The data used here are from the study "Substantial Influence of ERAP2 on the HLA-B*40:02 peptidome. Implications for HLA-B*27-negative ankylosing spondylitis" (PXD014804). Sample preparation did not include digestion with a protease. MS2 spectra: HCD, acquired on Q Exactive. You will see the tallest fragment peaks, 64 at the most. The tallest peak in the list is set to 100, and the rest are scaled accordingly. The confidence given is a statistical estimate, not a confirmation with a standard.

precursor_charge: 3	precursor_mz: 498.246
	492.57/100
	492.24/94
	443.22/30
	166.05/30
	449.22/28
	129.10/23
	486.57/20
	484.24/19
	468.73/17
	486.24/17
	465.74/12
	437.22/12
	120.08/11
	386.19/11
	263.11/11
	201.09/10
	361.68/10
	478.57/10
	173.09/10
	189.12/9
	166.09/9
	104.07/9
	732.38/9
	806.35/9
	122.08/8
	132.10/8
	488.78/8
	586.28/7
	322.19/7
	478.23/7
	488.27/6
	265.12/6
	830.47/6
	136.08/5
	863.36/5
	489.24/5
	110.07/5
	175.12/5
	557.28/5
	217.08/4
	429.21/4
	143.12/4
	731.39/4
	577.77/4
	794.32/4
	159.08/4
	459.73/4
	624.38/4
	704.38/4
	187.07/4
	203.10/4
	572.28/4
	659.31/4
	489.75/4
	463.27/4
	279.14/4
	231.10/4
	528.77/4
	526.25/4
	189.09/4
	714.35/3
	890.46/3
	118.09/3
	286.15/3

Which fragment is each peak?
166.09 -> y1, 322.19 -> y2, 437.22 -> y3, 361.68 -> y5(2+), 468.73 -> y7(2+), 526.25 -> y8(2+), 286.15 -> b2, 557.28 -> b4, 279.14 -> b4(2+), 386.19 -> b6(2+), 528.77 -> b8(2+), 586.28 -> b9(2+), 459.73 -> y7-H2O(2+), 577.77 -> b9-NH3(2+), 492.24 -> p-H2O(3+), 492.57 -> p-NH3(3+), 120.08 -> imm. F

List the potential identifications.
RERDVDREDRF (very strong)

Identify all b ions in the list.
b2, b4, b6, b8 and b9.

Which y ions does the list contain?
y1, y2, y3, y5, y7 and y8.